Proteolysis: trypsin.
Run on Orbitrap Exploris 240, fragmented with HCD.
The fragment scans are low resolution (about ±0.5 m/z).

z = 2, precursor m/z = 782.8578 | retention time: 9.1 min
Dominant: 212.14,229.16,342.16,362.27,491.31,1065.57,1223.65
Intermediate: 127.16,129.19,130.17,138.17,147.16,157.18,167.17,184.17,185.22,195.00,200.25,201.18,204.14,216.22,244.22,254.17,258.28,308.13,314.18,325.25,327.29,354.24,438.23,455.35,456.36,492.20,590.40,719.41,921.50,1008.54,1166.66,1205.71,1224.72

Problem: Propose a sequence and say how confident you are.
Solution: NNLGTGSSDEVESQK
Posterior probability: 99%

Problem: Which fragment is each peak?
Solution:
- b2, 229.16
- y12, 1223.65
- b2-NH3, 212.14
- b3, 342.16
- y3, 362.27
- y4, 491.31
- y10, 1065.57
- a2, 201.18
- y12 isotope, 1224.72
- b3-NH3, 325.25
- y8, 921.50
- y11, 1166.66
- y5, 590.40
- y6, 719.41
- y1, 147.16
- y9, 1008.54
- y1-H2O, 129.19
- y2-NH3, 258.28
- a3, 314.18
- y4 isotope, 492.20

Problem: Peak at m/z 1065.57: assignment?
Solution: That's y10 at m/z 1065.57, in other words the last 10 residues (GSSDEVESQK), charge 1+.